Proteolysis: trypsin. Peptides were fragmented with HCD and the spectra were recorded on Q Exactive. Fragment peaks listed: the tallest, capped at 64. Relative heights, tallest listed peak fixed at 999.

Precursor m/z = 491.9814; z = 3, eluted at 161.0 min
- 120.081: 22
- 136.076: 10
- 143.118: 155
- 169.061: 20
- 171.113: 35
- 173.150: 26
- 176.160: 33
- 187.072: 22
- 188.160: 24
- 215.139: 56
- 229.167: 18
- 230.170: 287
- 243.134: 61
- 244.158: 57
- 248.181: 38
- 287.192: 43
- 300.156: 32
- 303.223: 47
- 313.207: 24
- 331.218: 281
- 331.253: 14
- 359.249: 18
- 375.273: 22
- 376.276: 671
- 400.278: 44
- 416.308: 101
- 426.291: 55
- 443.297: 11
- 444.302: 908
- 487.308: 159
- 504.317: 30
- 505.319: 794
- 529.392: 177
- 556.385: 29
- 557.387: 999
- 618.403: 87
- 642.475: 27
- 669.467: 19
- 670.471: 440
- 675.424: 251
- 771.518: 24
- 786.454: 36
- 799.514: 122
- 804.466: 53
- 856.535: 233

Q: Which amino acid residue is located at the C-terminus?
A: That is lysine (K).

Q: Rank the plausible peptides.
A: (tmt)-TLILEGLEK(tmt)
Probability correct: 99%

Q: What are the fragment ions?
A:
y1	376.276
y2	505.319
y3	618.403
y4	675.424
y5	804.466
b1	331.218
b2	444.302
b3	557.387
b4	670.471
b5	799.514
b6	856.535
y1-17	359.249
y2-18	487.308
y2-18^2+	244.158
y5-18	786.454
b2-18	426.291
a1	303.223
a2	416.308
a3	529.392
a4	642.475
a5	771.518
int. GL-28	143.118
int. EG-18	169.061
int. GL	171.113
int. EG	187.072
int. LE-28	215.139
int. LE	243.134
int. LEG	300.156
cleaved tag	230.170

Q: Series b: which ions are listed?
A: b1, b2, b3, b4, b5 and b6.